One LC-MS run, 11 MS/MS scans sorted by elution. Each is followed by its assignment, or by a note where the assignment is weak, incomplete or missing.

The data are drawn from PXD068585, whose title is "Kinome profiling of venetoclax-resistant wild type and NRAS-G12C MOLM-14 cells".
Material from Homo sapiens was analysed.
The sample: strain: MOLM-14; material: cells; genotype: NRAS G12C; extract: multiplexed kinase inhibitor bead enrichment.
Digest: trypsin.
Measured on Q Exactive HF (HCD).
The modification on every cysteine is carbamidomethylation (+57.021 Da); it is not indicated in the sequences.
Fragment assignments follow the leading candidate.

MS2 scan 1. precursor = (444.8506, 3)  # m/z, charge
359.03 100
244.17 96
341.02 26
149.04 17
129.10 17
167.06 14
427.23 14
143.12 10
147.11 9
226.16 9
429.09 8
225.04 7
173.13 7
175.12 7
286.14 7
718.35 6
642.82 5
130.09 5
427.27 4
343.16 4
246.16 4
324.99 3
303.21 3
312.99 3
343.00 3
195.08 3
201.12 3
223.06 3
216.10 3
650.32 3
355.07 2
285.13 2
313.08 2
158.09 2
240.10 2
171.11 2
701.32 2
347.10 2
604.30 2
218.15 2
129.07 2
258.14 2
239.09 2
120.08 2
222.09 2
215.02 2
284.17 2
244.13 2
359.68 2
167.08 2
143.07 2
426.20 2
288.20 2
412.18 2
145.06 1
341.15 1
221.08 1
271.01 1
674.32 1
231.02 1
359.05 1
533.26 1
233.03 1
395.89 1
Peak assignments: y1 (147.11), y2 (244.17), y1-H2O (129.10), y1-NH3 (130.09), y2-H2O (226.16), int. STP (286.14)
First choice: EEM[Oxidation]NEDHSTPK (60%)

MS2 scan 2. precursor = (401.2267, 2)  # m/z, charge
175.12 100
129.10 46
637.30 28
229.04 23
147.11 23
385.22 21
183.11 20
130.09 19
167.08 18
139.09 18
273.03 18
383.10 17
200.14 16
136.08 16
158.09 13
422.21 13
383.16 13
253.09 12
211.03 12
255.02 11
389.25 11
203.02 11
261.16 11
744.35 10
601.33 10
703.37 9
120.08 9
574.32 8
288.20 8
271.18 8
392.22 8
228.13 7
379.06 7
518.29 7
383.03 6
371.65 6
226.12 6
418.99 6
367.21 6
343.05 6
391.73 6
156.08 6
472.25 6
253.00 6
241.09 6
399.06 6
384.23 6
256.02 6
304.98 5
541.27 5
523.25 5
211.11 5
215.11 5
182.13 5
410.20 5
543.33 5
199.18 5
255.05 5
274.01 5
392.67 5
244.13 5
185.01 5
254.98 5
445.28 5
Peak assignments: y1 (147.11), y2 (261.16), y4 (445.28), y5 (574.32), b2 (228.13), y1-H2O (129.10), y1-NH3 (130.09), y2-NH3 (244.13), b2-NH3 (211.11), b4-H2O (410.20), a2 (200.14), precursor-H2O^2 (392.22)
First choice: QVEALNK (90%)
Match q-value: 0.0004

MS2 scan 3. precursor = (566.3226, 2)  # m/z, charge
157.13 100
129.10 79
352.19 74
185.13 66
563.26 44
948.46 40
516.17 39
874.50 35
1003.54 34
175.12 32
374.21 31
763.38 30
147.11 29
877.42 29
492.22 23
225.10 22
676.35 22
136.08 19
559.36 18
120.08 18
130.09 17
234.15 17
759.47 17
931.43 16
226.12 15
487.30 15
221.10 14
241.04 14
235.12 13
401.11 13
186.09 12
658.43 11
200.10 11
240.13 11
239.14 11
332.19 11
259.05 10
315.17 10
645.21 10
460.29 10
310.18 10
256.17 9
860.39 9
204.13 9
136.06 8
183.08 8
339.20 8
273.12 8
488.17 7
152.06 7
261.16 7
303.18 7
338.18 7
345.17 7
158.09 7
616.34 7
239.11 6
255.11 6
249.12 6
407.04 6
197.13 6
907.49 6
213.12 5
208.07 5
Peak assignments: y1 (175.12), y4 (460.29), y5 (559.36), y6 (658.43), y7 (759.47), y8 (874.50), y9 (1003.54), y1-NH3 (158.09), b2-H2O (240.13)
First choice: KEDTVVATLR (90%)
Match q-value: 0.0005

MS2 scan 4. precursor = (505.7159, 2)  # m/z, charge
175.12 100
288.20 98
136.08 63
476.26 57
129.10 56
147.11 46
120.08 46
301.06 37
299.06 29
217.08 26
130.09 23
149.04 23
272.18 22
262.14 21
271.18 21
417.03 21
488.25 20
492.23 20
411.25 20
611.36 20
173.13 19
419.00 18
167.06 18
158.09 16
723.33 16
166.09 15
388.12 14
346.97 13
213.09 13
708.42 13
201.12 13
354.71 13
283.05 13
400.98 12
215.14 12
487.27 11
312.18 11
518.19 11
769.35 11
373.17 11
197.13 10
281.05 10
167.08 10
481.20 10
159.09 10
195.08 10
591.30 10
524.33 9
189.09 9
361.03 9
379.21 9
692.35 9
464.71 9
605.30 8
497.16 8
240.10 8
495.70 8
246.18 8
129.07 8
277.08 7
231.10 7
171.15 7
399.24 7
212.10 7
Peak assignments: y1 (175.12), y3 (379.21), y4 (476.26), y5 (605.30), y1-NH3 (158.09), b3-H2O (388.12), a2 (231.10), immonium F (120.08)
First choice: EEM[Oxidation]EPGFR (98%)
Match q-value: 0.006
Likely also present: QEYDESGPSIVHR (3+), giving y2 (312.18), y3 (411.25), y4 (524.33), y5 (611.36), y6 (708.42)

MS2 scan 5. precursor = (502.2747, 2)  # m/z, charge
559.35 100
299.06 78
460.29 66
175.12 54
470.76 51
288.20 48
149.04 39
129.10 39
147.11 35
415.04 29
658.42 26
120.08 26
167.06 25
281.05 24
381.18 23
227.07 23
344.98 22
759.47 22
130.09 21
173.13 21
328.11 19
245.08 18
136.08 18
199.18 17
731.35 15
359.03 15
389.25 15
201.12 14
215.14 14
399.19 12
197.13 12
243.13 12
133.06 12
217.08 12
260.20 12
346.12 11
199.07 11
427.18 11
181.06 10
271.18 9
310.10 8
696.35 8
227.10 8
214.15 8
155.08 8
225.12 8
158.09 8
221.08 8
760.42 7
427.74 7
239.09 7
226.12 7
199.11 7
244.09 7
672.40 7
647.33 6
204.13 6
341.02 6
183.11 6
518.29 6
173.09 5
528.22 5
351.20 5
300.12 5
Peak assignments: y1 (175.12), y2 (288.20), y3 (389.25), y4 (460.29), y5 (559.35), y6 (658.42), y7 (759.47), b2 (245.08), b3 (346.12), y1-NH3 (158.09), y2-NH3 (271.18), b2-H2O (227.07), b3-H2O (328.11), b4-H2O (427.18), a2 (217.08)
First choice: EDTVVATLR (99%)
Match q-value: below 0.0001

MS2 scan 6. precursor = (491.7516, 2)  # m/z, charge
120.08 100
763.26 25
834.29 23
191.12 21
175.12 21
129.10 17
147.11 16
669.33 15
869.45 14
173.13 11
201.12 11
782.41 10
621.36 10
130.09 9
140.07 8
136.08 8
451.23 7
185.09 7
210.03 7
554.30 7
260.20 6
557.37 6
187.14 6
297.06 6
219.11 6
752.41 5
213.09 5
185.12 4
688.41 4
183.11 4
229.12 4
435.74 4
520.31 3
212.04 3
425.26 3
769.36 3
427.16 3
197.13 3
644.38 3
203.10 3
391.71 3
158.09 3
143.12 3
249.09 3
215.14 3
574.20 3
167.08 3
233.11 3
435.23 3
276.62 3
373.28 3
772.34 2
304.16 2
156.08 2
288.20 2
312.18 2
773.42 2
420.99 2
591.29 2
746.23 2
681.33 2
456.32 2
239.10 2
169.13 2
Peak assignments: y1 (147.11), y2 (260.20), y3 (373.28), y4 (520.31), y5 (621.36), y6 (752.41), y1-H2O (129.10), y1-NH3 (130.09), y4-CH4SO (456.32), y5-CH4SO (557.37), b2-H2O (213.09), a2 (203.10)
First choice: ETMTM[Oxidation]ILK (90%)
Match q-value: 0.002

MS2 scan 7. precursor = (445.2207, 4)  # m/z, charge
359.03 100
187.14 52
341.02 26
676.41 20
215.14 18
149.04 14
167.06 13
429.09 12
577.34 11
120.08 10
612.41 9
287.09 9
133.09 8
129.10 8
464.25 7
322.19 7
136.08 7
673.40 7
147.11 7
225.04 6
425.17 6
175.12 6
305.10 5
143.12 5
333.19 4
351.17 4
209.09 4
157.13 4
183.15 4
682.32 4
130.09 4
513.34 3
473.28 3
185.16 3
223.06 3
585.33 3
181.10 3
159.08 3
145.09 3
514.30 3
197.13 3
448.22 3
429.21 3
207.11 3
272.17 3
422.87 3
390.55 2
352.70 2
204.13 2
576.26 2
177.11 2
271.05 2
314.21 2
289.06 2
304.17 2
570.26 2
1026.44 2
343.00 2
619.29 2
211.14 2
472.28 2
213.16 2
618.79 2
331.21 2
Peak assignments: y1 (175.12), y2 (322.19), y8 (1026.44), y9^2 (570.26), y10^2 (618.79), b5 (429.21), immonium F (120.08), y10^2 13C (619.29)
First choice: GGSNLIPLEGHEHDFR (90%)
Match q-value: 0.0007
Likely also present: TLVLLM[Oxidation]GK (2+), giving y1 (147.11), y2 (204.13), b2 (215.14), b3 (314.21), y3 (351.17), y4 (464.25), y5 (577.34), y6 (676.41)

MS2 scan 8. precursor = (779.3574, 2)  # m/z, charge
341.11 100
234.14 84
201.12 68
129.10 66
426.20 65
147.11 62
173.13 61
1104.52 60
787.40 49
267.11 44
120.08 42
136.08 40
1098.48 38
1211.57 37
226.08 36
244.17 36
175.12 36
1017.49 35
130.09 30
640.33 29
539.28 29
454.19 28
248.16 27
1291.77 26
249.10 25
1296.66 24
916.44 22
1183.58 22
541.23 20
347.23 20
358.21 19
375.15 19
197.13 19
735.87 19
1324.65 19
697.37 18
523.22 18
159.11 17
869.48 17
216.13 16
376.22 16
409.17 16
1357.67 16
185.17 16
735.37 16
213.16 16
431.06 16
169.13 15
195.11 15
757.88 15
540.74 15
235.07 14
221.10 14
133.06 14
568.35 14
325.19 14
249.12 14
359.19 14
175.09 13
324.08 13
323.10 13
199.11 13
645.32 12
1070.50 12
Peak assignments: y1 (147.11), y2 (248.16), y3 (376.22), y4 (539.28), y5 (640.33), y6 (787.40), y7 (916.44), y8 (1017.49), y9 (1104.52), b2 (226.08), b3 (341.11), b4 (454.19), b5 (541.23), y1-H2O (129.10), y1-NH3 (130.09), y3-H2O (358.21), y3-NH3 (359.19), b3-H2O (323.10), b3-NH3 (324.08), b5-H2O (523.22), a4 (426.20), immonium F (120.08), immonium Y (136.08)
First choice: [Gln->pyro-Glu]-QNDISTEFTYQTK (99%)
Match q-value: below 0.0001

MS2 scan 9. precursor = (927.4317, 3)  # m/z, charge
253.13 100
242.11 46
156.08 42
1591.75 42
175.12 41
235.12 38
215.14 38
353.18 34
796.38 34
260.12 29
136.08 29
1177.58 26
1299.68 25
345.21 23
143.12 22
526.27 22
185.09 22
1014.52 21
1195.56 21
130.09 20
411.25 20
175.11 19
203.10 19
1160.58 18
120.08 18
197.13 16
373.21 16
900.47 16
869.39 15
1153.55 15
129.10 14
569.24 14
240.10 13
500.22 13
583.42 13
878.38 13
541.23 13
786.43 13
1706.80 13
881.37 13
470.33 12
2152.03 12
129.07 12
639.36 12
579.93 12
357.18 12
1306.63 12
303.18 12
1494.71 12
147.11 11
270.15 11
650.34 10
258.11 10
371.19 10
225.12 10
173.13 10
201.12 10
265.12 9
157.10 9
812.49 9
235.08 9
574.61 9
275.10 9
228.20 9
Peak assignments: y1 (175.12), y3 (411.25), y4 (526.27), y5 (639.36), y6 (786.43), y7 (900.47), y8 (1014.52), y9 (1177.58), y10 (1306.63), y12 (1494.71), y13 (1591.75), y13^2 (796.38), y14 (1706.80), b3 (371.19), b2-H2O (225.12), b3-H2O (353.18), b4-H2O (500.22), a2 (215.14), int. VEQ (357.18), immonium F (120.08), immonium Y (136.08)
First choice: EIQM[Oxidation]SVEQIDPSTEYNNFIDVHR (99%)
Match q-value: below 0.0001

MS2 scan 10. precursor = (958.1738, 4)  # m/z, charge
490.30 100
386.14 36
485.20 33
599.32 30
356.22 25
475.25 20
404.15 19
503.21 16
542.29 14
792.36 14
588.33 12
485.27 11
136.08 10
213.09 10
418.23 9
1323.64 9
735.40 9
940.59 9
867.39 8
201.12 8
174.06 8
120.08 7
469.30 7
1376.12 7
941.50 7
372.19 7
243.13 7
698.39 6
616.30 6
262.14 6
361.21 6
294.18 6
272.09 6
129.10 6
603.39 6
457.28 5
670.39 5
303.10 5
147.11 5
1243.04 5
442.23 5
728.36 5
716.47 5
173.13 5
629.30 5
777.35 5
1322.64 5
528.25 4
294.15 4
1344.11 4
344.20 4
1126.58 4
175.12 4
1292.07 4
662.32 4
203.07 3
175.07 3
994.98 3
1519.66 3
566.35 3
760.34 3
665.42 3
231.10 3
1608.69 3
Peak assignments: y1 (147.11), y2 (294.15), y4 (528.25), y5 (629.30), y6 (792.36), y13 (1519.66), y13^2 (760.34), y22^2 (1292.07), y24^2 (1376.12), b1 (174.06), b2 (303.10), b3 (404.15), b4 (503.21), b5 (616.30), y1-H2O (129.10), y6-CH4SO (728.36), y24-CH4SO^2 (1344.11), b3-H2O (386.14), b4-H2O (485.20), immonium F (120.08), immonium Y (136.08)
First choice: [Acetyl]-METVISSDSSPAVENEHPQETPESNNSVYTSFM[Oxidation]K (90%)
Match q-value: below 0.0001

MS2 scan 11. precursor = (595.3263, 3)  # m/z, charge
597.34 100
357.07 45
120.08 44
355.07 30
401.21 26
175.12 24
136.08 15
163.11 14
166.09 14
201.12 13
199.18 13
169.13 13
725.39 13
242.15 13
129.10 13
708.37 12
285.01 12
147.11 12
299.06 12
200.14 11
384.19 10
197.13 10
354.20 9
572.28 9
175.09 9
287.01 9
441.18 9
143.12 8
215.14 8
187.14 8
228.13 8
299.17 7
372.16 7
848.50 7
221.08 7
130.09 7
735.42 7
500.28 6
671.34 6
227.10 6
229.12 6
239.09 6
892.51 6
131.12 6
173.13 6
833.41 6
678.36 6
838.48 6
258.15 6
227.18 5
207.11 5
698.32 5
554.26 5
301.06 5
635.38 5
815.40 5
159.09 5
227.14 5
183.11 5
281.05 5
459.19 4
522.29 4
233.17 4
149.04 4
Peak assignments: y1 (175.12), y3 (401.21), y4 (500.28), y5 (597.34), y5^2 (299.17), y6 (725.39), y7 (838.48), b8 (833.41), y3-NH3 (384.19), y6-NH3 (708.37), y6-H2O^2 (354.20), b3-H2O (372.16), b4-H2O (459.19), b5-H2O (572.28), b6-H2O (671.34), b8-H2O (815.40), a2 (215.14), int. SGL (258.15)
First choice: ELM[Oxidation]SLVSGLLQPVPER (90%)
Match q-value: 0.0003